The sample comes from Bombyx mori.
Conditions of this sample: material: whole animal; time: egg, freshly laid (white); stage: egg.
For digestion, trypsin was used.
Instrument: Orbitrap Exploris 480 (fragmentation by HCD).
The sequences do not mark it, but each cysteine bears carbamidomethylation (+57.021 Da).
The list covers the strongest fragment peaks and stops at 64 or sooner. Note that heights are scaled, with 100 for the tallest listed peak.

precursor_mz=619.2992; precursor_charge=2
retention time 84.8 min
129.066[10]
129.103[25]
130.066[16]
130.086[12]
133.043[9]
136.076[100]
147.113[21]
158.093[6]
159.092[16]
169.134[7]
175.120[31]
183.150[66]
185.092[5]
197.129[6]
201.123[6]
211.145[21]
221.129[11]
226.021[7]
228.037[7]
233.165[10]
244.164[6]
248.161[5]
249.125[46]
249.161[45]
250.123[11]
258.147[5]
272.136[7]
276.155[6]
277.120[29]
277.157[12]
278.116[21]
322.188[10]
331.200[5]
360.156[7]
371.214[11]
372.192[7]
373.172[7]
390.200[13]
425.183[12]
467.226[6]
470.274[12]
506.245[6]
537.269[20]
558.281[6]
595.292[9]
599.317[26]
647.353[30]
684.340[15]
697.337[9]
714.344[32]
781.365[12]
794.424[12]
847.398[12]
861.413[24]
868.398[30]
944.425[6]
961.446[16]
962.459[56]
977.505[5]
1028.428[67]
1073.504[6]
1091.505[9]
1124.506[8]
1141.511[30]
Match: IYNYFFNEK [99%]
Chemical formula: C61H80N12O16
Monoisotopic mass: 1236.5815 Da
Precursor error: +1.9 ppm
Intensity explained: 36%
Bonds covered: 8 of 8
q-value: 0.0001
Organism: Bombyx mori
Order not fixed by the main ion series: none
Annotation: 129.103 -> y1-H2O+; 130.086 -> y1-NH3+; 136.076 -> imm. Y; 147.113 -> y1+; 249.161 -> a2+; 258.147 -> y2-H2O+; 276.155 -> y2+; 277.157 -> b2+; 372.192 -> y3-H2O+; 373.172 -> y3-NH3+; 390.200 -> y3+; 425.183 -> int(NYF); 537.269 -> y4+; 684.340 -> y5+; 847.398 -> y6+; 944.425 -> b7-H2O+; 961.446 -> y7+; 962.459 -> b7+; 1091.505 -> b8+; 1124.506 -> y8+